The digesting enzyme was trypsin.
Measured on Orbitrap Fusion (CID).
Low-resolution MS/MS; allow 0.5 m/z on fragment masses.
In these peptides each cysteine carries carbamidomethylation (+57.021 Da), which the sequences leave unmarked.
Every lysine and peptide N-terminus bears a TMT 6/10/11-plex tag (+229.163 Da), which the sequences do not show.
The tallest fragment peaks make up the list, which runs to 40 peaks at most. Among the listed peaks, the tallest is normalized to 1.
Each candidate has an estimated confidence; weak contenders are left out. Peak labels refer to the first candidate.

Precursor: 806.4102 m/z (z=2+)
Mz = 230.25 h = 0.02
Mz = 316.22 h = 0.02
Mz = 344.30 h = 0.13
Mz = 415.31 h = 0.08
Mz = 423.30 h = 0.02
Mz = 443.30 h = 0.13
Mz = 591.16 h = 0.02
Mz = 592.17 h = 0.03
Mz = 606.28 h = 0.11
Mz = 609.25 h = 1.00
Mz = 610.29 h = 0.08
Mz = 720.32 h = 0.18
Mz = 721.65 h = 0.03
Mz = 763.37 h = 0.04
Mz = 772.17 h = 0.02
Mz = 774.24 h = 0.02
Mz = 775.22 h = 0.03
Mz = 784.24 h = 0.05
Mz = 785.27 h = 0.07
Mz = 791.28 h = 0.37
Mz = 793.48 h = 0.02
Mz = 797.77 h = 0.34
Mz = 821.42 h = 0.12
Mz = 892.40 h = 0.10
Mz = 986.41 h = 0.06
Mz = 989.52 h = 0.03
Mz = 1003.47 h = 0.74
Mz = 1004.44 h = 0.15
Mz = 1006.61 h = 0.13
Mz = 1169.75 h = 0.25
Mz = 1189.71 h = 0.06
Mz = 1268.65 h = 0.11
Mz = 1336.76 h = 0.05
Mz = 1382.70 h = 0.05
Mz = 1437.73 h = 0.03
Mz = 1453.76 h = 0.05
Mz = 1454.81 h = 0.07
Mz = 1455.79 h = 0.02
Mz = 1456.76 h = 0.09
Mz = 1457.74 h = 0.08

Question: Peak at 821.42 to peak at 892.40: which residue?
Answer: It works out to 70.98, which fits alanine (A) (residue mass 71.04).

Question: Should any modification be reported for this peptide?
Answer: No, there is none to report.

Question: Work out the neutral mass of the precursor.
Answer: First m/z − 1.00728, then × 2: 1610.806 Da.

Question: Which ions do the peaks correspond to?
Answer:
* 609.25 = y(4)
* 1003.47 = b(7)
* 791.28 = b(5)
* 797.77 = parent-H2O++
* 1169.75 = y(9)
* 720.32 = b(4)
* 1004.44 = b(7) iso1
* 344.30 = b(1)
* 1006.61 = y(8)
* 443.30 = b(2)
* 821.42 = y(6)
* 606.28 = b(3)
* 1268.65 = y(10)
* 892.40 = y(7)
* 415.31 = a(2)
* 610.29 = y(4) iso1
* 1189.71 = b(8)
* 986.41 = b(7)-NH3
* 1336.76 = b(9)
* 763.37 = a(5)
* 592.17 = y(4)-NH3
* 989.52 = y(8)-NH3
* 1437.73 = b(10)
* 423.30 = y(3)
* 316.22 = a(1)
* 774.24 = b(5)-NH3

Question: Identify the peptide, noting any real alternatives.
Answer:
* NVYNAPDWFTR, 99%

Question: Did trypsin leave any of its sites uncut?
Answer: The peptide contains none.

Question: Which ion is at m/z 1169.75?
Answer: mz=1169.75; ion=y(9); description=the last 9 residues (YNAPDWFTR), charge 1+

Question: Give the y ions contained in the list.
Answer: y3, y4, y6, y7, y8, y9 and y10.

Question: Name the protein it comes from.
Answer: DNA ligase (PAPYR_9787, A0ABQ8U7K5), residues 116 to 126.